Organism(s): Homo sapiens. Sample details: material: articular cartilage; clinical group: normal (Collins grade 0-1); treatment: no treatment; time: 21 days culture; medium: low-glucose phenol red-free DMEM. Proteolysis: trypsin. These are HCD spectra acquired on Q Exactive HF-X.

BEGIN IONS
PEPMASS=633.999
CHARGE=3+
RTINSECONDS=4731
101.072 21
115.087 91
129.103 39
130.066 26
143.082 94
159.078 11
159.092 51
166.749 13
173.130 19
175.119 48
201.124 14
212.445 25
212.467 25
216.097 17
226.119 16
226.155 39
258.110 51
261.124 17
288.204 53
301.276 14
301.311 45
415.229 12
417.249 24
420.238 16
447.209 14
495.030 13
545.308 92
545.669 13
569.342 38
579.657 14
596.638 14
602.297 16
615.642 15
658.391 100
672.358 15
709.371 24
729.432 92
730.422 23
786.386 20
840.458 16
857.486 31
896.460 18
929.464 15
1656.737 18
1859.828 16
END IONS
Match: AADPKPYWNQALQELR (confident, 99%)
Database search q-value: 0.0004
Protein's organism: Homo sapiens
Observed mass: 1898.975 Da
Specificity: one end was not made by the enzyme
Ions assigned: 175.12 [y1 +R], 288.20 [y2 +L], 417.25 [y3 +E], 545.31 [y4 +Q], 658.39 [y5 +L], 729.43 [y6 +A], 857.49 [y7 +Q], 709.37 [y11(2+)], 143.08 [b2 +AA], 258.11 [b3 +D], 929.46 [b8], 840.46 [y7-17], 420.24 [y7-18(2+)], 115.09 [a2], 226.16 [int. PK], 261.12 [int. PY], 447.21 [int. PYW], 672.36 [int. PKPYW], 101.07 [Imm-Q], 159.09 [Imm-W]